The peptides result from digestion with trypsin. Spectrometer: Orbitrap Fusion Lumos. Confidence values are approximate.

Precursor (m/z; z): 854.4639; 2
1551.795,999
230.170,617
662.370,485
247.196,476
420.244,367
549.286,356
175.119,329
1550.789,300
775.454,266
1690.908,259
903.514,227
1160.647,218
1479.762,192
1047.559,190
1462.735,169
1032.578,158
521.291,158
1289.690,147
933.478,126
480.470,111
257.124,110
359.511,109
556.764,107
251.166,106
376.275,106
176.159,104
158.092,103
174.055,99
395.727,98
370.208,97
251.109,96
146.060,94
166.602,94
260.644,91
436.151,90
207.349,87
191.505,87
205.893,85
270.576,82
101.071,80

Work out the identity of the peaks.
y1 = 175.119; y8 = 933.478; b1 = 420.244; b2 = 549.286; b3 = 662.370; b4 = 775.454; b5 = 903.514; y1-17 = 158.092; a2 = 521.291; int(LQQ) = 370.208; Q immonium = 101.071; whole tag = 230.170

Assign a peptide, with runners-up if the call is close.
[TMT6plex]-W[Trp->Kynurenin]ELLQQVNTSTR, probability 0.90